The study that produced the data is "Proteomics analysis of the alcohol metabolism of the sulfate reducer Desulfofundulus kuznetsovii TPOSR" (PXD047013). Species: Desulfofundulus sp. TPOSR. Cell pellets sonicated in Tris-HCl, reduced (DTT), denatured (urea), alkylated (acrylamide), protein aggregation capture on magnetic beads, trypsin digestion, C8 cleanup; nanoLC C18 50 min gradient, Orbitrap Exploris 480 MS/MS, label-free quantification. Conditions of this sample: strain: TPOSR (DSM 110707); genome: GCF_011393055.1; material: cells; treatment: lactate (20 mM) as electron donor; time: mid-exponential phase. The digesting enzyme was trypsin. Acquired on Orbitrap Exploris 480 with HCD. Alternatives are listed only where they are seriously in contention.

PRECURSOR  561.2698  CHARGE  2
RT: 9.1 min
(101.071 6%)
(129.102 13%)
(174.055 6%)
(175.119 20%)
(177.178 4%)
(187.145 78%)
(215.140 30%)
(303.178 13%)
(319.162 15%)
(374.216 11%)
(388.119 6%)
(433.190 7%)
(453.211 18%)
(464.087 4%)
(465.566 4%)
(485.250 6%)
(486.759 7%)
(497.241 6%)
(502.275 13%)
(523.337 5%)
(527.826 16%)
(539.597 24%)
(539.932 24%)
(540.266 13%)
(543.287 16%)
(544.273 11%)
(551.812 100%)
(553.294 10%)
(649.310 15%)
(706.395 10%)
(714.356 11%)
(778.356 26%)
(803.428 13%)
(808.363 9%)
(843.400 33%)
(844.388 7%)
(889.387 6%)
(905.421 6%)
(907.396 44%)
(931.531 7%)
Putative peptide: TLEEM(ox)QAGAR (confident)
Theoretical neutral mass: 1120.5183 Da | Error: +6.0 ppm | Neutral mass: 1120.525 Da | Residues whose order the peaks leave open: T1-L2, G8-A9
Explained peaks:
  101.071 imm Q
  175.119 y1
  187.145 a2
  215.140 b2
  303.178 y3
  374.216 y4
  485.250 y5-NH3
  502.275 y5
  649.310 y6
  714.356 y7-CH4SO
  778.356 y7
  843.400 y8-CH4SO
  889.387 y8-H2O
  907.396 y8